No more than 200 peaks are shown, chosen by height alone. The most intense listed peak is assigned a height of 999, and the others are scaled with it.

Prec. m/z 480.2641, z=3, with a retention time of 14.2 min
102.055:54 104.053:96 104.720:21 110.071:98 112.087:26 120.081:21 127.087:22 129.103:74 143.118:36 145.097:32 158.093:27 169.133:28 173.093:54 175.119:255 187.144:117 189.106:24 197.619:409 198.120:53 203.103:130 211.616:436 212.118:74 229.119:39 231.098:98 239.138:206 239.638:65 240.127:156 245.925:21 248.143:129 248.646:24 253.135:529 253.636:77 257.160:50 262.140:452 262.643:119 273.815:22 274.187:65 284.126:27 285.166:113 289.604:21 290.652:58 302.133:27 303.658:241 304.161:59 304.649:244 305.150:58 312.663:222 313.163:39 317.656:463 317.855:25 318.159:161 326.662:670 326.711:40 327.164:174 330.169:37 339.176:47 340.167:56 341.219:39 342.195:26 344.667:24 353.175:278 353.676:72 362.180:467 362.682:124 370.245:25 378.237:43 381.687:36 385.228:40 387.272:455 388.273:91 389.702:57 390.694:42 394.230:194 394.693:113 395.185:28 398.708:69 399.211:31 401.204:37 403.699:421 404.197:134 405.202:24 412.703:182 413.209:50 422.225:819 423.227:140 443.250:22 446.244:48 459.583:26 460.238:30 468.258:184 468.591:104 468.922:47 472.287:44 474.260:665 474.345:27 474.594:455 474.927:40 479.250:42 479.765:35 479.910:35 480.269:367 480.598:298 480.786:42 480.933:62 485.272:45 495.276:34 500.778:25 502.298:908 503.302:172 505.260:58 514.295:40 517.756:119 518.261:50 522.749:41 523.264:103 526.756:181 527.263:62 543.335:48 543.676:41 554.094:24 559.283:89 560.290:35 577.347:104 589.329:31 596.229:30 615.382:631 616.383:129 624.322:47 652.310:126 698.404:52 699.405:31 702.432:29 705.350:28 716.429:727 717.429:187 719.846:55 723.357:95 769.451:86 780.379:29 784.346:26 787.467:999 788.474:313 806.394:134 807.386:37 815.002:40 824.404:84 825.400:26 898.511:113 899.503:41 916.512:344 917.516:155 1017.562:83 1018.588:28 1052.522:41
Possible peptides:
* RAGHTEATIDLVR (very high)
Formula: C60H103N21O20; Theoretical neutral mass: 1437.7688 Da; Mass error: +1.1 ppm; Matched intensity: 72%; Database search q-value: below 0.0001; Protein match: Riboflavin biosynthesis protein RibBA (ribBA, B2UNE8); Location: 144-156; Organism: Akkermansia muciniphila; Measured neutral mass: 1437.770 Da; Residues whose order the peaks leave open: R1-G3
What each peak is: {"102.055": "imm. E", "110.071": "imm. H", "112.087": "imm. R-NH3", "145.097": "internal AT-CO", "158.093": "y1-NH3+", "173.093": "internal AT", "175.119": "y1+", "203.103": "b4-NH3++", "211.616": "b4++", "212.118": "b4++ isotope", "229.119": "internal ID", "231.098": "internal TE", "253.135": "b5-H2O++", "253.636": "b5-H2O++ isotope", "257.160": "y2-NH3+", "262.140": "b5++", "262.643": "b5++ isotope", "274.187": "y2+", "284.126": "internal TEA-H2O", "285.166": "b3+", "302.133": "internal TEA", "317.656": "b6-H2O++", "318.159": "b6-H2O++ isotope", "326.662": "b6++", "327.164": "b6++ isotope", "353.175": "b7-H2O++", "353.676": "b7-H2O++ isotope", "362.180": "b7++", "362.682": "b7++ isotope", "370.245": "y3-NH3+", "385.228": "y7-H2O++", "387.272": "y3+", "388.273": "y3+ isotope", "394.230": "a4+", "401.204": "internal ATID", "403.699": "b8-H2O++", "404.197": "b8-H2O++ isotope", "412.703": "b8++", "422.225": "b4+", "423.227": "b4+ isotope", "443.250": "internal TIDL", "460.238": "b9-H2O++", "474.260": "parent-H2O+++", "474.594": "parent-H2O+++ isotope", "474.927": "parent-H2O+++ 2nd isotope", "485.272": "y4-NH3+", "502.298": "y4+", "503.302": "y4+ isotope", "505.260": "b5-H2O+", "517.756": "b10-H2O++", "518.261": "b10-H2O++ isotope", "526.756": "b10++", "527.263": "b10++ isotope", "615.382": "y5+", "616.383": "y5+ isotope", "624.322": "b12-NH3++", "652.310": "b6+", "705.350": "b7-H2O+", "716.429": "y6+", "717.429": "y6+ isotope", "723.357": "b7+", "769.451": "y7-H2O+", "787.467": "y7+", "788.474": "y7+ isotope", "806.394": "b8-H2O+", "824.404": "b8+", "825.400": "b8+ isotope", "916.512": "y8+", "917.516": "y8+ isotope", "1017.562": "y9+", "1052.522": "b10+"}

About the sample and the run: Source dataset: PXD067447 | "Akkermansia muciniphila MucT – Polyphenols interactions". Taxonomy: Akkermansia muciniphila ATCC BAA-835. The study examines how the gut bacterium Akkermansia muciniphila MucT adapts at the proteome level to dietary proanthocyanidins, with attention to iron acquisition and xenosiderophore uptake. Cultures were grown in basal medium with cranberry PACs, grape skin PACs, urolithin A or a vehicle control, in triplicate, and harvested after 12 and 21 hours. Conditions of this sample: strain: MucT (ATCC BAA-835); material: cells; medium: basal medium; treatment: vehicle control; time: 21 h. Proteins were subjected to digestion with trypsin. Setup: Orbitrap Exploris 480, HCD.